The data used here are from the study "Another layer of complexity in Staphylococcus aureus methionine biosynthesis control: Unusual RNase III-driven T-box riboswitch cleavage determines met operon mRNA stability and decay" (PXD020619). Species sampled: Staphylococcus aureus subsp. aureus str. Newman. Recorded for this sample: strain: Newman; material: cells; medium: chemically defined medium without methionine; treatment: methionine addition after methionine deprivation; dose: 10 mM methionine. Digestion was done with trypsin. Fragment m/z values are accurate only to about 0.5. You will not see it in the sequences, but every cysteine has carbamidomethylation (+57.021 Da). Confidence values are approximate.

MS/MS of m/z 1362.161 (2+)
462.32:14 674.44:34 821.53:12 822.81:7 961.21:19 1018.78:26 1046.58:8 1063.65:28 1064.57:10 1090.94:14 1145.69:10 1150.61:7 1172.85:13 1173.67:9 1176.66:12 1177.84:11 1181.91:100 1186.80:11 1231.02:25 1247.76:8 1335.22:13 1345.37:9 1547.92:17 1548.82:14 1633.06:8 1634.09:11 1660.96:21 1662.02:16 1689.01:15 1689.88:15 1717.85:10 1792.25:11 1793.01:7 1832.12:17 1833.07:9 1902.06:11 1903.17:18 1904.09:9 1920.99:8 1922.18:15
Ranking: {"VYVPNDDEGRTTTVIGNAFPDSEVK": "99%"}
Mods: none | Elemental formula: C118H183N31O43 | Calculated monoisotopic mass: 2722.3086 Da | Matched intensity: 69% | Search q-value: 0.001 | Species: Staphylococcus aureus | Order taken from the database: V1-V3, P4-D6, G9-R10, T11-V14, P20-D21, S22-K25
Assignments: 462.32 (y4) | 674.44 (y6) | 821.53 (y7) | 961.21 (y18^2+) | 1018.78 (y19^2+) | 1046.58 (y10-17) | 1063.65 (y10) | 1064.57 (y10 iso1) | 1145.69 (b10) | 1172.85 (y22-18^2+) | 1176.66 (y11) | 1177.84 (y11 iso1) | 1181.91 (y22^2+) | 1547.92 (b14) | 1548.82 (b14 iso1) | 1660.96 (b15) | 1662.02 (b15 iso1) | 1717.85 (b16) | 1792.25 (y17) | 1832.12 (b17) | 1833.07 (b17 iso1) | 1903.17 (b18 or y18-18) | 1920.99 (y18)